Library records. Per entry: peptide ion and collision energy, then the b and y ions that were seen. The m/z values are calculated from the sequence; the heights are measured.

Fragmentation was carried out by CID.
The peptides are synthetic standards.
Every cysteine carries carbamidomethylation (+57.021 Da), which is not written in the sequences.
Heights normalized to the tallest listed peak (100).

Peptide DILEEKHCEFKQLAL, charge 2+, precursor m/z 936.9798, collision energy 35
342.202 | 4 "b3"
444.282 | 2 "y4"
471.245 | 4 "b4"
572.377 | 6 "y5"
573.292 | 2 "y9^2"
600.288 | 6 "b5"
637.340 | 2 "y10^2"
651.295 | 2 "b10^2"
701.861 | 5 "y11^2"
715.343 | 5 "b11^2"
719.445 | 6 "y6"
728.383 | 2 "b6"
766.382 | 6 "y12^2"
779.372 | 19 "b12^2"
822.924 | 27 "y13^2"
835.914 | 59 "b13^2"
848.488 | 10 "y7"
865.441 | 4 "b7"
871.433 | 100 "b14^2"
879.466 | 34 "y14^2"
1008.518 | 5 "y8"
1025.472 | 4 "b8"
1145.577 | 13 "y9"
1154.515 | 9 "b9"
1273.672 | 7 "y10"
1301.583 | 11 "b10"
1402.715 | 2 "y11"
1429.678 | 8 "b11"

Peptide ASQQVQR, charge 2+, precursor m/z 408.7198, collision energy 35
159.076 | 8 "b2"
175.119 | 34 "y1"
287.135 | 5 "b3"
303.178 | 48 "y2"
329.685 | 100 "y5^2"
373.201 | 31 "y6^2"
402.246 | 36 "y3"
415.194 | 5 "b4"
514.262 | 28 "b5"
530.305 | 51 "y4"
642.321 | 23 "b6"
658.363 | 25 "y5"

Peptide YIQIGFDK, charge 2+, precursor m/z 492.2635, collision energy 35
262.140 | 2 "y2"
277.155 | 29 "b2"
354.190 | 3 "y6^2"
405.213 | 23 "b3"
409.208 | 3 "y3"
466.230 | 19 "y4"
518.297 | 7 "b4"
575.319 | 2 "b5"
579.314 | 28 "y5"
707.372 | 100 "y6"
722.387 | 1 "b6"
820.456 | 3 "y7"
837.414 | 3 "b7"

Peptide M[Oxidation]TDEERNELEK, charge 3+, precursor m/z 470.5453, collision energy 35
249.090 | 8 "b2"
389.239 | 14 "y3"
394.717 | 8 "y6^2"
459.238 | 100 "y7^2"
493.160 | 6 "b4"
523.759 | 22 "y8^2"
581.273 | 81 "y9^2"
622.202 | 8 "b5"
632.325 | 44 "y5"

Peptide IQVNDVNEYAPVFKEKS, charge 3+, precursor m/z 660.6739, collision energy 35
242.150 | 6 "b2"
341.218 | 2 "b3"
417.740 | 3 "y7^2"
534.790 | 2 "y9^2"
570.288 | 1 "b5"
638.351 | 3 "y5"
705.867 | 2 "y12^2"
737.419 | 1 "y6"
763.380 | 4 "y13^2"
783.400 | 1 "b7"
820.402 | 22 "y14^2"
834.472 | 7 "y7"
869.936 | 100 "y15^2"
873.938 | 1 "b15^2"
905.509 | 3 "y8"
912.442 | 2 "b8"
933.965 | 7 "y16^2"
937.986 | 1 "b16^2"
1068.572 | 1 "y9"

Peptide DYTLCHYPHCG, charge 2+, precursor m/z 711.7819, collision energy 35
236.070 | 16 "y2"
279.098 | 8 "b2"
317.126 | 1 "y5^2"
373.129 | 35 "y3"
380.145 | 19 "b3"
385.656 | 2 "y6^2"
465.671 | 12 "y7^2"
470.182 | 54 "y4"
477.195 | 4 "b7^2"
493.229 | 6 "b4"
522.213 | 23 "y8^2"
572.737 | 85 "y9^2"
594.251 | 59 "b9^2"
633.245 | 36 "y5"
653.260 | 24 "b5"
654.268 | 100 "y10^2"
674.266 | 66 "b10^2"
770.304 | 34 "y6"
790.319 | 32 "b6"
930.335 | 55 "y7"
953.382 | 69 "b7"
1043.419 | 20 "y8"
1050.435 | 6 "b8"
1144.466 | 10 "y9"
1187.494 | 30 "b9"

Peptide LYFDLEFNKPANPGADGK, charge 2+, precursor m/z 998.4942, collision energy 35
319.161 | 3 "y3"
390.198 | 4 "y4"
447.220 | 3 "y5"
539.250 | 6 "b4"
544.273 | 54 "y6"
608.309 | 3 "y12^2"
634.322 | 4 "b10^2"
652.334 | 6 "b5"
658.315 | 12 "y7"
669.840 | 2 "b11^2"
672.831 | 4 "y13^2"
729.353 | 20 "y8"
781.377 | 14 "b6"
786.886 | 6 "y15^2"
803.899 | 3 "b14^2"
826.405 | 100 "y9"
839.417 | 3 "b15^2"
860.420 | 14 "y16^2"
896.931 | 2 "b16^2"
925.441 | 2 "b17^2"
928.445 | 11 "b7"
941.952 | 4 "y17^2"
954.500 | 24 "y10"
1042.488 | 9 "b8"
1068.543 | 25 "y11"
1170.583 | 13 "b9"
1215.612 | 42 "y12"
1267.636 | 2 "b10"
1338.673 | 9 "b11"
1344.654 | 22 "y13"
1452.716 | 43 "b12"
1457.738 | 7 "y14"
1549.769 | 1 "b13"
1572.765 | 4 "y15"
1606.790 | 2 "b14"
1677.827 | 5 "b15"
1719.834 | 2 "y16"
1792.854 | 30 "b16"

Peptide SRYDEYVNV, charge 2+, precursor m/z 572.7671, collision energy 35
232.129 | 40 "y2"
244.140 | 2 "b2"
331.198 | 6 "y3"
407.672 | 3 "b6^2"
457.206 | 22 "b7^2"
494.261 | 8 "y4"
514.228 | 54 "b8^2"
522.231 | 4 "b4"
651.273 | 11 "b5"
814.337 | 27 "b6"
901.394 | 2 "y7"
913.405 | 100 "b7"
1027.448 | 15 "b8"

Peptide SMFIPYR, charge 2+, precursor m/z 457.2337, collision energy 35
219.080 | 28 "b2"
348.197 | 9 "y5^2"
366.148 | 27 "b3"
413.718 | 4 "y6^2"
435.235 | 55 "y3"
479.232 | 26 "b4"
548.319 | 26 "y4"
695.388 | 100 "y5"

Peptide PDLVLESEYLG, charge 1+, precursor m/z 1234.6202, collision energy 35
425.239 | 3 "b4"
538.324 | 5 "b5"
667.366 | 18 "b6"
754.398 | 7 "b7"
810.388 | 2 "y7"
883.441 | 24 "b8"
1046.504 | 87 "b9"
1159.588 | 100 "b10"

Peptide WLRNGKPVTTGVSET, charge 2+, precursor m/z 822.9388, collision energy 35
300.171 | 2 "b2"
336.140 | 1 "y3"
456.272 | 10 "b3"
476.280 | 1 "b8^2"
492.230 | 2 "y5"
526.804 | 4 "b9^2"
570.315 | 5 "b4"
577.327 | 2 "b10^2"
593.278 | 6 "y6"
605.838 | 6 "b11^2"
627.336 | 5 "b5"
655.372 | 28 "b12^2"
673.357 | 7 "y13^2"
694.325 | 7 "y7"
698.888 | 8 "b13^2"
729.899 | 2 "y14^2"
755.431 | 100 "b6"
763.410 | 53 "b14^2"
793.394 | 1 "y8"
852.484 | 1 "b7"
890.447 | 41 "y9"
951.552 | 30 "b8"
1018.542 | 2 "y10"
1052.600 | 10 "b9"
1075.563 | 3 "y11"
1153.648 | 7 "b10"
1189.606 | 3 "y12"
1210.669 | 3 "b11"
1309.738 | 3 "b12"
1345.707 | 2 "y13"

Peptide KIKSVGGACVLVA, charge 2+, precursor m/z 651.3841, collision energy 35
242.186 | 1 "b2"
370.281 | 3 "b3"
457.313 | 2 "b4"
500.784 | 7 "b10^2"
556.382 | 8 "b5"
557.326 | 33 "b11^2"
561.307 | 4 "y5"
606.860 | 100 "b12^2"
613.403 | 4 "b6"
670.425 | 2 "b7"
741.462 | 7 "b8"
746.387 | 2 "y8"
901.492 | 2 "b9"
932.487 | 2 "y10"
1000.561 | 10 "b10"
1060.582 | 2 "y11"
1113.645 | 7 "b11"
1173.666 | 2 "y12"

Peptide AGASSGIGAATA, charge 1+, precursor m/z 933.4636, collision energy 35
390.198 | 3 "y5"
503.282 | 8 "y6"
544.273 | 29 "b7"
560.304 | 11 "y7"
601.294 | 8 "b8"
647.336 | 15 "y8"
672.331 | 47 "b9"
734.368 | 12 "y9"
743.368 | 100 "b10"
805.405 | 4 "y10"
844.416 | 90 "b11"
862.427 | 4 "y11"

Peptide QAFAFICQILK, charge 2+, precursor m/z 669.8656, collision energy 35
260.197 | 1 "y2"
347.171 | 2 "b3"
373.281 | 2 "y3"
418.208 | 1 "b4"
496.784 | 1 "y8^2"
501.340 | 2 "y4"
565.277 | 3 "b5"
570.318 | 3 "y9^2"
605.836 | 2 "y10^2"
661.370 | 100 "y5"
774.454 | 13 "y6"
838.392 | 1 "b7"
921.523 | 12 "y7"
992.560 | 5 "y8"
1079.534 | 1 "b9"
1139.628 | 5 "y9"
1192.618 | 3 "b10"